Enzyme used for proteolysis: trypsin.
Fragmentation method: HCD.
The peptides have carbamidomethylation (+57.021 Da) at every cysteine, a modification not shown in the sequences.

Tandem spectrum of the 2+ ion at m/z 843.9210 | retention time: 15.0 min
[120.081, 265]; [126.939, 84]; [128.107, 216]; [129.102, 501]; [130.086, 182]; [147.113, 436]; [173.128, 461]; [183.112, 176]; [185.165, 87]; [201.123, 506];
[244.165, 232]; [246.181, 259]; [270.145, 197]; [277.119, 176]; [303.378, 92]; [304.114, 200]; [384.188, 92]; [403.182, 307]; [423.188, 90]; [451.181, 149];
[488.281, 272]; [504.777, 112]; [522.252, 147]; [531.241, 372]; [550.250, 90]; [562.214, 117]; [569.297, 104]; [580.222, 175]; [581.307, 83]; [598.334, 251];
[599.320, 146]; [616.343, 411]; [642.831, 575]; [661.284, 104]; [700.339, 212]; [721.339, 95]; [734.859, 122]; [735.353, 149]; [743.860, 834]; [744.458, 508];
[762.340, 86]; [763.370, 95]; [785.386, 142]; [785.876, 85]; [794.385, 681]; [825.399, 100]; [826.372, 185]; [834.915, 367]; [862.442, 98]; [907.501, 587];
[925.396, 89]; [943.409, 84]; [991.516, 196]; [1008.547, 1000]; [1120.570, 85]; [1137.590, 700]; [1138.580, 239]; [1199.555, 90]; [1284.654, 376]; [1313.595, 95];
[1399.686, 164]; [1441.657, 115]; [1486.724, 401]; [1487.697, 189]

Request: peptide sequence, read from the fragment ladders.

The precursor has m/z 843.9210 and charge 2+, which gives a neutral mass of 1685.827 Da.

Reading the y ions from the C-terminus, with water plus a proton (19.018) as the start:
y1 147.113: +128.095 = K
y2 246.181: +99.068 = V
y4 488.281: +242.100 = possibly N + Q
y5 616.343: +128.062 = Q
y7 907.501: +291.158 = possibly K + Y
y8 1008.547: +101.046 = T
y9 1137.590: +129.043 = E
y10 1284.654: +147.064 = F
y11 1399.686: +115.032 = D
y12 1486.724: +87.038 = S
Spacing between the final y ion and MH+: 200.11 = possibly L/I + S, or T + V

b series from the N-terminal end, starting value H+ (1.007):
b2 201.123: +200.116 = possibly L/I + S, or T + V
b4 403.182: +202.059 = possibly A + M, or D + S
b5 550.250: +147.068 = F
b(n) 943.409: +393.159 = an unassigned stretch
b(n) 1199.555: +256.146 = possibly K + Q
b(n) 1313.595: +114.040 = N
b(n) 1441.657: +128.062 = Q
What is left from the last b ion to MH+ less water: 227.17 = possibly K + V

b 943.409 plus y 907.501 differs from the neutral mass plus two protons by 163.07 = Y
b 943.409 plus y 616.343 differs from the neutral mass plus two protons by 128.09 = K

So far the sequence reads [200.116 Da]SDFETYKQNQVK, with masses in place of the unread parts.

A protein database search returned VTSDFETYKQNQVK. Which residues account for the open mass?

VT accounts for the 200.116 gap (calc. 200.116).
Total: 1685.826 Da calculated, 1685.827 Da from the precursor.

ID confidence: 0.99
Peak assignments: 120.081 [Imm-F] | 129.102 [y1-H2O] | 130.086 [y1-NH3] | 147.113 [y1] | 173.128 [a2] | 183.112 [b2-H2O] | 201.123 [b2] | 246.181 [y2] | 270.145 [b3-H2O] | 277.119 [internal FE] | 304.114 [internal TSD] | 403.182 [b4] | 451.181 [internal TSDF] | 488.281 [y4] | 504.777 [y8^2+] | 522.252 [a5] | 550.250 [b5] | 569.297 [y9^2+] | 599.320 [y5-NH3] | 616.343 [y5] | 642.831 [y10^2+] | 661.284 [b6-H2O] | 700.339 [y11^2+] | 721.339 [b12^2+] | 734.859 [y12-H2O^2+] | 735.353 [y12-NH3^2+] | 743.860 [y12^2+] | 785.386 [y13-H2O^2+] | 785.876 [y13-NH3^2+] | 794.385 [y13^2+] | 834.915 [parent-H2O^2+] | 907.501 [y7] | 925.396 [b8-H2O] | 943.409 [b8] | 991.516 [y8-NH3] | 1008.547 [y8] | 1120.570 [y9-NH3] | 1137.590 [y9] | 1199.555 [b10] | 1284.654 [y10] | 1313.595 [b11] | 1399.686 [y11] | 1441.657 [b12] | 1486.724 [y12]